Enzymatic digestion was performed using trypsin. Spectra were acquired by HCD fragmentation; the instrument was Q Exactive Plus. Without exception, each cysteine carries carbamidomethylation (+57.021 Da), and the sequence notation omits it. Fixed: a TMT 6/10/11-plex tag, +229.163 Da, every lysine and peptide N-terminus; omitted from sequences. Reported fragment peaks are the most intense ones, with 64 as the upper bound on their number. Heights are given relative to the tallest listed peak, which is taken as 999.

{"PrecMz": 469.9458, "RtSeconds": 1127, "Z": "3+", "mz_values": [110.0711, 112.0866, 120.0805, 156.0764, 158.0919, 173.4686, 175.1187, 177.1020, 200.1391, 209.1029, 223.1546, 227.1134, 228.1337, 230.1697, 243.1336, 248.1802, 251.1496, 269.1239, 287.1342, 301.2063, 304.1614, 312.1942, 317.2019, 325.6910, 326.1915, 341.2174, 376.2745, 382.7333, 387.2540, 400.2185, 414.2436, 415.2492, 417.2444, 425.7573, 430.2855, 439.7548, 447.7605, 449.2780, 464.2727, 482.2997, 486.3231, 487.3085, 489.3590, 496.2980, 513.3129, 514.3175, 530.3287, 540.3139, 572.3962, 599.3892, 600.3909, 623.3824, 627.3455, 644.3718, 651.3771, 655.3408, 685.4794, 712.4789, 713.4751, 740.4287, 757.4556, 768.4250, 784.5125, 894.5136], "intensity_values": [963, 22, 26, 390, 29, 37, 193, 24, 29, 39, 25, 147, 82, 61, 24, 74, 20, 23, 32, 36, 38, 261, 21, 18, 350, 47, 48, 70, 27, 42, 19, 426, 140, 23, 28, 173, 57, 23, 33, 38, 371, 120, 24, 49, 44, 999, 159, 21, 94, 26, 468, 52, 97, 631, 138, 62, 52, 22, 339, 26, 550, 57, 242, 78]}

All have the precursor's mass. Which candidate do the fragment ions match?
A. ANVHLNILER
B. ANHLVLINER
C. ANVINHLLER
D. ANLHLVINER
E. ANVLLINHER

Candidate A. A count of matched b and y ions gives 16 for A, 6 for B, 11 for C, 4 for D and 7 for E.

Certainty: 99%
Identified fragments:
* 514.32 = b3+
* 110.07 = imm H
* 644.37 = y5+
* 757.46 = y6+
* 415.25 = b2+
* 486.32 = a3+
* 326.19 = b4++
* 175.12 = y1+
* 439.75 = b6++
* 530.33 = y4+
* 417.24 = y3+
* 651.38 = b4+
* 627.35 = y5-NH3+
* 228.13 = internal LN
* 894.51 = y7+
* 382.73 = b5++
* 230.17 = whole tag
* 447.76 = y7++
* 623.38 = a4+
* 496.30 = b7++
* 341.22 = internal LNI
* 400.22 = y3-NH3+
* 304.16 = y2+
* 301.21 = b1+
* 464.27 = precursor-NH3+++
* 287.13 = y2-NH3+
* 200.14 = internal LN-CO
* 158.09 = y1-NH3+
* 387.25 = a2+
* 740.43 = y6-NH3+
* 223.15 = internal HL-CO
* 243.13 = internal LE
* 112.09 = imm R-NH3
* 251.15 = internal HL